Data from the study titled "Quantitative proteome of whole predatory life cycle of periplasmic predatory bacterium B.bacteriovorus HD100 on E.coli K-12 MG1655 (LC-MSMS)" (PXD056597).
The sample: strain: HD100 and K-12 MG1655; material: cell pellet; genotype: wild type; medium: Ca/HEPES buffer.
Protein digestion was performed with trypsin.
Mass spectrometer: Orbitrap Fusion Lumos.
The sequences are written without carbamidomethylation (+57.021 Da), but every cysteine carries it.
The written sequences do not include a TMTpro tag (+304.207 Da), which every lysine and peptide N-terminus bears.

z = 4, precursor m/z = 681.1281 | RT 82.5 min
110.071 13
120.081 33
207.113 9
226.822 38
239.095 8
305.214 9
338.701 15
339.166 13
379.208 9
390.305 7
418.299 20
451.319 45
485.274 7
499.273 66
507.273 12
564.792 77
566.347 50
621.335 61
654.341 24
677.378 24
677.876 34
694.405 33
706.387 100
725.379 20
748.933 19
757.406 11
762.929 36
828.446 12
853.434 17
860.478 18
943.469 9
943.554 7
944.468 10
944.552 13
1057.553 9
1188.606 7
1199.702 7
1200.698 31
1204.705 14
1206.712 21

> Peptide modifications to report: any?
No modifications to list.

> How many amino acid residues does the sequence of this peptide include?
A total of 19 residues.

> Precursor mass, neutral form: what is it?
2720.483 Da; that is (m/z − 1.00728) times 4.

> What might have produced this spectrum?
QAEQVHMLLGLPTASFQDK (99%)

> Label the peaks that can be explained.
451.319 [y1], 566.347 [y2], 694.405 [y3], 860.478 [b5], 499.273 [b6++], 564.792 [b7++], 621.335 [b8++], 677.876 [b9++], 706.387 [b10++], 762.929 [b11++], 677.378 [y3-NH3], 338.701 [y3-H2O++], 110.071 [imm H], 120.081 [imm F], 305.214 [whole tag]
Likely co-fragmented peptide: SDFAQMLDAHANFLR/3 at m/z 680.68, with 507.273 [b2], 654.341 [b3], 725.379 [b4], 757.406 [y6], 828.446 [y7], 853.434 [b5], 943.469 [y8]